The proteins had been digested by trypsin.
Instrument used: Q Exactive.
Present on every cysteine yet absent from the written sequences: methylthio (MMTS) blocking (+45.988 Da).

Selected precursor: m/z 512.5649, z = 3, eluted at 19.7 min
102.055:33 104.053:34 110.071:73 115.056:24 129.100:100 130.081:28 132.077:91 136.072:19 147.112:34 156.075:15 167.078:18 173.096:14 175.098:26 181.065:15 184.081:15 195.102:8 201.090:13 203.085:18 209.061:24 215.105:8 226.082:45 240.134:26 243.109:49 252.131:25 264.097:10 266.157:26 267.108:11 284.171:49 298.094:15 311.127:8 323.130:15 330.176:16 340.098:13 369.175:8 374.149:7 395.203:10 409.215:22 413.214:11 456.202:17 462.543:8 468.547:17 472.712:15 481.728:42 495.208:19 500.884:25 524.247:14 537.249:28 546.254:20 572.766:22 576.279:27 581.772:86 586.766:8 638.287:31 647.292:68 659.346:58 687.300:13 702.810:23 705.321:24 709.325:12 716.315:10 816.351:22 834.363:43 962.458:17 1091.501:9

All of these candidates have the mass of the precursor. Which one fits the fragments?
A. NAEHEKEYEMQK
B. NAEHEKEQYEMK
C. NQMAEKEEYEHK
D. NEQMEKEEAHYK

Best fit: C
In terms of matched b and y ions, the counts are 2 for A, 2 for B, 14 for C and 1 for D.

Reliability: secure
Annotation:
| m/z | ion |
|---|---|
| 102.06 | immonium E |
| 104.05 | immonium M |
| 110.07 | immonium H |
| 147.11 | y1 |
| 203.09 | MA internal |
| 226.08 | b2-NH3 |
| 243.11 | b2 |
| 267.11 | EH internal |
| 284.17 | y2 |
| 374.15 | b3 |
| 395.20 | y3-H2O |
| 413.21 | y3 |
| 481.73 | y7++ |
| 537.25 | y8-H2O++ |
| 546.25 | y8++ |
| 572.77 | y9-H2O++ |
| 576.28 | y4 |
| 581.77 | y9++ |
| 638.29 | y10-H2O++ |
| 647.29 | y10++ |
| 702.81 | y11-NH3++ |
| 705.32 | y5 |
| 816.35 | y6-H2O |
| 834.36 | y6 |
| 962.46 | y7 |
| 1091.50 | y8 |